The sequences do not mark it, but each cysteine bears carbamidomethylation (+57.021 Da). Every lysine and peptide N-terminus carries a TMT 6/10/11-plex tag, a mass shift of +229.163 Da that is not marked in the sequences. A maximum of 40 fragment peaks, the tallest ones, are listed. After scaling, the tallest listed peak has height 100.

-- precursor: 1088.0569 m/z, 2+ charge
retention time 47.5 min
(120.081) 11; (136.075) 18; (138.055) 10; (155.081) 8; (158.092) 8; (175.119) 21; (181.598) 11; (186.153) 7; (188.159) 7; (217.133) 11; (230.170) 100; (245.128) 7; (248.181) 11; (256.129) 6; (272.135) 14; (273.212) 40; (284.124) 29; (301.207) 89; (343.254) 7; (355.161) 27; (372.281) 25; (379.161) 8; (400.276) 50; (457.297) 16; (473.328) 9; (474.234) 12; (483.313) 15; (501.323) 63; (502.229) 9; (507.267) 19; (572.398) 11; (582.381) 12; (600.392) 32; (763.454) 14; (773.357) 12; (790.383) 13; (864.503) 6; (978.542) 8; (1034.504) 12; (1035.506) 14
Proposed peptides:
1. AVTVYTNYPFPGEAFNR, 99%
Chemical formula: C99[13C]4H148N23[15N]O28
Theoretical neutral mass: 2174.0999 Da
Precursor error: -0.3 ppm
Bond coverage: 11 of 16
Assignments: [(120.081, "imm F"), (136.075, "imm Y"), (155.081, "int PG"), (158.092, "y1-17"), (175.119, "y1"), (217.133, "int PF-28"), (230.170, "whole tag"), (245.128, "int PF"), (272.135, "y2-17"), (273.212, "a1"), (284.124, "int PGE"), (301.207, "b1"), (355.161, "int PGEA"), (372.281, "a2"), (379.161, "int YTN"), (400.276, "b2"), (473.328, "a3"), (483.313, "b3-18"), (501.323, "b3"), (502.229, "int PGEAF"), (507.267, "y4"), (572.398, "a4"), (582.381, "b4-18"), (600.392, "b4"), (763.454, "b5"), (773.357, "y7-17"), (790.383, "y7"), (864.503, "b6"), (978.542, "b7"), (1034.504, "y9"), (1035.506, "y9 13C")]

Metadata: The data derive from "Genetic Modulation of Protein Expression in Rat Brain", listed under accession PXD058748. Source species: Rattus norvegicus. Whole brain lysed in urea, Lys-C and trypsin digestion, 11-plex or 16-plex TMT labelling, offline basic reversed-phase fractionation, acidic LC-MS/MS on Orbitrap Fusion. Sample conditions: material: whole brain. The protease here was trypsin. Acquisition details: instrument Orbitrap Fusion, fragmentation HCD.